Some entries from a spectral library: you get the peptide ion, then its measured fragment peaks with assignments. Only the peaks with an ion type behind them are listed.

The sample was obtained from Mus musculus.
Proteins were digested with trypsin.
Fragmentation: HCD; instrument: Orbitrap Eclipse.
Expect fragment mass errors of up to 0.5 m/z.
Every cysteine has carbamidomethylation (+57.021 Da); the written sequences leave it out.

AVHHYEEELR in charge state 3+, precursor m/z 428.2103
288.2 62 y2,
308.2 25 b3,
417.3 51 y3,
419.6 42 y6 2+,
488.5 100 y7 2+,
546.1 42 y4 or b9-H2O 2+,
554.7 64 b9 2+,
557.0 68 y8 2+,
675.3 54 y5,
838.4 75 y6,
975.4 36 y7
Chance of being right: 99%

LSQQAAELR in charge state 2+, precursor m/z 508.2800
201.2 19 b2,
288.3 45 y2,
311.2 21 b3-H2O,
344.3 24 y6 2+,
408.5 22 y7 2+,
417.3 29 y3,
488.4 47 y4,
499.4 78 parent-H2O 2+,
559.4 88 y5,
670.4 20 y6-NH3,
687.3 100 y6,
815.4 49 y7,
902.5 59 y8
Chance of being right: 99%

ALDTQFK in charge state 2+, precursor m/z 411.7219
185.1 21 b2,
276.1 7 y2-H2O,
282.2 4 b3-H2O,
294.2 40 y2,
300.1 5 b3,
401.3 8 b4,
405.2 10 y3-NH3,
523.3 8 y4,
529.3 11 b5,
620.3 12 y5-H2O,
621.3 31 y5-NH3,
638.3 100 y5,
751.3 7 y6
Chance of being right: 99%

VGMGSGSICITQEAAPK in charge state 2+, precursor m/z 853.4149
244.2 71 y2,
270.1 9 b3-H2O,
288.0 12 b3,
315.3 19 y3,
386.2 23 y4,
515.3 19 y5,
558.1 13 b7-H2O,
643.2 17 y6,
744.3 30 y7,
775.5 16 y15 2+,
844.3 17 parent-H2O 2+,
857.5 18 y8,
1017.5 100 y9
Chance of being right: 99%